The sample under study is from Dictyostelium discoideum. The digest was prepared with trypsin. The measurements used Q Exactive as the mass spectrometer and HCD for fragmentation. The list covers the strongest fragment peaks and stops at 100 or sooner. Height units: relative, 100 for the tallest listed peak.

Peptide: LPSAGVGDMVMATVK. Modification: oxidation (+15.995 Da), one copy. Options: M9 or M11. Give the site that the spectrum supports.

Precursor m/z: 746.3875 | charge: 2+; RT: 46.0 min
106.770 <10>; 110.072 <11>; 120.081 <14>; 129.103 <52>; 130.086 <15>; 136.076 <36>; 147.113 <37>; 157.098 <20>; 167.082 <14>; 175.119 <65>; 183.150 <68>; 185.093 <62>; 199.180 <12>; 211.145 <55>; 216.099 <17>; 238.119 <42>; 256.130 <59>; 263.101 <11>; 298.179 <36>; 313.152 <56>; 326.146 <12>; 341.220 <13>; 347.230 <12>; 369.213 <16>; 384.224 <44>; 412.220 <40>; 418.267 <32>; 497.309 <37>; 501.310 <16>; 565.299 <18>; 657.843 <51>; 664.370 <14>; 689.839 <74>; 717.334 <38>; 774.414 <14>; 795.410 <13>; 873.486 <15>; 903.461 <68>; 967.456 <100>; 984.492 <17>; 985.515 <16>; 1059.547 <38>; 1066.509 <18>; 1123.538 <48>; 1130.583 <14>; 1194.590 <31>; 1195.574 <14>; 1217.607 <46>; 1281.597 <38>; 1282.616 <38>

y5 at 565.299 and y6 at 664.370 will fit M11 but will not fit M9. The modification lies on M11, hence LPSAGVGDMVM[Oxidation]ATVK.

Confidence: very high, 99%
Peak annotations:
y9	967.456
y14^2	689.839
y9-64	903.461
a2	183.150
int PSA	256.130
int PSAG	313.152
b2	211.145
y1-18	129.103
y14-64^2	657.843
y11	1123.538
int PSA-18	238.119
int PSAGV	412.220
y13	1281.597
y11-64	1059.547
y1	147.113
b3	298.179
y4	418.267
y12	1194.590
y5	565.299
y10	1066.509
int SAG	216.099
b4	369.213
y1-17	130.086
y12-64	1130.583
y6	664.370
a4	341.220
y7	795.410
y3	347.230